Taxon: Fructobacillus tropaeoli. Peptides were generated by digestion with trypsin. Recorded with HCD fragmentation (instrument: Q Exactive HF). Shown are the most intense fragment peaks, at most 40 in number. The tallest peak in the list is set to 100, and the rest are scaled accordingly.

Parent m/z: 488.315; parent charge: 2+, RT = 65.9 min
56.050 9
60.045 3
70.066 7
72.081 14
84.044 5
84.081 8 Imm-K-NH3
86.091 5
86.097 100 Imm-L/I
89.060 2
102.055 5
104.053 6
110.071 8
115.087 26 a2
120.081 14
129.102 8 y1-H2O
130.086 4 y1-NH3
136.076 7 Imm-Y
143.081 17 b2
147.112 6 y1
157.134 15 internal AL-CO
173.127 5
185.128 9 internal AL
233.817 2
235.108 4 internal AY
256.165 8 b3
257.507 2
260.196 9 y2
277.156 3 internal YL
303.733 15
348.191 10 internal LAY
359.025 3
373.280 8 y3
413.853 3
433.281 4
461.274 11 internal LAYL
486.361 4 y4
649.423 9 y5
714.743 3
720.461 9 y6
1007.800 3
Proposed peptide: AALAYLLLK
Probability: 99%
Other contenders: none in contention
Formula: C48H82N10O11
Bond coverage: 7 of 8
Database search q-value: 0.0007
Species: Fructobacillus tropaeoli
Precursor neutral mass: 974.615 Da
Residues the ladder does not order: none